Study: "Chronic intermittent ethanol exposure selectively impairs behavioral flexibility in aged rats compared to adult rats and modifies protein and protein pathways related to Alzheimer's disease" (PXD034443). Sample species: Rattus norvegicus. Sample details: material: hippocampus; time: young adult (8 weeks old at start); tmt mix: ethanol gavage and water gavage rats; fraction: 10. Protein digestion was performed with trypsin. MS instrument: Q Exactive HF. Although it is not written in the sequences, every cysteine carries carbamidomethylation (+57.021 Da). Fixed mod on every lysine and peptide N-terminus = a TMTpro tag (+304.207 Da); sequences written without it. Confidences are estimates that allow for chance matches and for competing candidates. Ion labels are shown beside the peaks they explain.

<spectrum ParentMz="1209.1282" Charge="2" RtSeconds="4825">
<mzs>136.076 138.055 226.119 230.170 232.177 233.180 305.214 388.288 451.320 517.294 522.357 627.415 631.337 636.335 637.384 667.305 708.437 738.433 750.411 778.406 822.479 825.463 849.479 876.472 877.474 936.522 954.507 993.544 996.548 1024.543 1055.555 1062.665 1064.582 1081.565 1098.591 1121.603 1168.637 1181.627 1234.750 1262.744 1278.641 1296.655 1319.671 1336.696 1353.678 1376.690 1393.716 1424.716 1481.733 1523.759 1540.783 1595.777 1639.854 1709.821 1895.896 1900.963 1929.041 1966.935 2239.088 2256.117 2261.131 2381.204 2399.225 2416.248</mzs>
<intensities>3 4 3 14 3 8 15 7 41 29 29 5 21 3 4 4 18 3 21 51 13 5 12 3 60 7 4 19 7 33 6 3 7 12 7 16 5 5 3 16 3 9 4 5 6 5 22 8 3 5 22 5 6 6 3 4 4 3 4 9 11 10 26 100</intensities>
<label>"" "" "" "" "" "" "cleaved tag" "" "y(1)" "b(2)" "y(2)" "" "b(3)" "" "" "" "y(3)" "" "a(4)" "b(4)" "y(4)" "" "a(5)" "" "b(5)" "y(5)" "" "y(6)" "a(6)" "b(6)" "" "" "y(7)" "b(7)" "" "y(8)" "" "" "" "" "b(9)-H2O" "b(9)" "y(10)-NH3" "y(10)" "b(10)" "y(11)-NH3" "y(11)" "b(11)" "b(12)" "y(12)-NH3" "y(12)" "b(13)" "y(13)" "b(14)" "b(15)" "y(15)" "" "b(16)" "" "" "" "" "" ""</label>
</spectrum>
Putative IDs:
  PDNFVFGQSGAGNNWAK (confidence 99%)
Elemental formula: C97[13C]14H163N25[15N]4O31; Theoretical neutral mass: 2416.2421 Da; Precursor error: -0.1 ppm; Bonds covered: 14 of 16; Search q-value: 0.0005